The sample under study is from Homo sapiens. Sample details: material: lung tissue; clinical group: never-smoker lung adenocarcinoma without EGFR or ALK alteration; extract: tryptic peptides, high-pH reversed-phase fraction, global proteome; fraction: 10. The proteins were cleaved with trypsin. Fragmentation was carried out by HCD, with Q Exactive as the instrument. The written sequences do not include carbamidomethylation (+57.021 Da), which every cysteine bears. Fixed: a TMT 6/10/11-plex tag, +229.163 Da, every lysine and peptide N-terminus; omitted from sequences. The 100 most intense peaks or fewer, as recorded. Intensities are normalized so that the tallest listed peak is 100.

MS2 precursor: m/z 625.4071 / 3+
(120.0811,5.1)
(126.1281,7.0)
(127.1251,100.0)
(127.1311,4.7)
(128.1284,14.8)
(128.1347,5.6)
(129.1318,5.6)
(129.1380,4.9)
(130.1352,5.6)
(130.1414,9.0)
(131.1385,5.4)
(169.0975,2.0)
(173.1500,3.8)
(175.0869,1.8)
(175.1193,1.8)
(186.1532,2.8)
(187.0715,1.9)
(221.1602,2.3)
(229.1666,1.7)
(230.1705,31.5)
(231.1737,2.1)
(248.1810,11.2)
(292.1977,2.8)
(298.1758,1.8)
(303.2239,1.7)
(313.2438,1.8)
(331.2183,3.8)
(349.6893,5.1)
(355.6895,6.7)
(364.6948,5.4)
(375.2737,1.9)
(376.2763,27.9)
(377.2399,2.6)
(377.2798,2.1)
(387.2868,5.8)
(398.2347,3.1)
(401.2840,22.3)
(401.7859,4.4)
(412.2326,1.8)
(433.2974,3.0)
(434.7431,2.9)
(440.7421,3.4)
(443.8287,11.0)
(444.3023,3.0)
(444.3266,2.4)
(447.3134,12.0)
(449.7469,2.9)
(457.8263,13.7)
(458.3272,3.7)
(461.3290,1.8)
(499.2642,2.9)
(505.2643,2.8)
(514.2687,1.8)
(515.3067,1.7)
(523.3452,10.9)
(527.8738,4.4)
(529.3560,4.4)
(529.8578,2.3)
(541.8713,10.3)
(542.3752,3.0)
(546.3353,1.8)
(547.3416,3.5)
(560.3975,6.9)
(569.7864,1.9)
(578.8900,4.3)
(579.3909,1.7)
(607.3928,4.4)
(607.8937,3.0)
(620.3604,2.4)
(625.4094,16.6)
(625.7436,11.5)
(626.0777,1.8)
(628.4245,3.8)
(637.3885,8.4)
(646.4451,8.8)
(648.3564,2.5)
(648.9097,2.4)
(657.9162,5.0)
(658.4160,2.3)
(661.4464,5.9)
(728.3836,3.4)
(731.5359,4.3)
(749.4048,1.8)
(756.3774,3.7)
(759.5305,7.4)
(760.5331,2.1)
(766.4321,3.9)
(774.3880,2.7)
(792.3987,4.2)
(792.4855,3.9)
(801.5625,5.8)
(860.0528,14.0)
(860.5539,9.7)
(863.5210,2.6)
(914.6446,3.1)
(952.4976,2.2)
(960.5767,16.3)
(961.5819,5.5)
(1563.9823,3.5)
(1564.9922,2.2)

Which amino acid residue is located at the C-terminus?
Lysine, written K.

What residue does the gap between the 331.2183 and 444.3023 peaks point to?
A gap of 113.0840 fits leucine or isoleucine (L/I), residue mass 113.0841.

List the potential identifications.
TLKIPAMTIAK [almost certain]

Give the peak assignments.
127.1251 is reporter | 230.1705 is whole tag | 376.2763 is y1 | 401.2840 is b3²⁺ | 625.4094 is precursor³⁺ | 960.5767 is y7 | 128.1284 is reporter | 457.8263 is b4²⁺ | 447.3134 is y2 | 625.7436 is precursor³⁺ iso1 | 541.8713 is b6²⁺ | 130.1414 is reporter | 126.1281 is reporter | 560.3975 is y3 | 661.4464 is y4 | 801.5625 is b3 | 129.1318 is reporter | 130.1352 is reporter | 128.1347 is reporter | 961.5819 is y7 iso1 | 131.1385 is reporter | 657.9162 is b8²⁺ | 129.1380 is reporter | 127.1311 is reporter | 607.3928 is b7²⁺ | 401.7859 is b3²⁺ iso1 | 792.4855 is y5 | 331.2183 is b1 | 458.3272 is b4²⁺ iso1 | 914.6446 is b4 | 444.3023 is b2 | 607.8937 is b7²⁺ iso1 | 542.3752 is b6²⁺ iso1 | 863.5210 is y6 | 648.9097 is b8-H2O²⁺ | 658.4160 is b8²⁺ iso1 | 377.2798 is y1 iso1 | 231.1737 is whole tag iso1 | 626.0777 is precursor³⁺ iso2 | 514.2687 is int(PAMTI) | 303.2239 is a1

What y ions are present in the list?
y1, y2, y3, y4, y5, y6 and y7.

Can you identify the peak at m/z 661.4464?
mz=661.4464; ion=y4; description=the last 4 residues (TIAK), charge 1+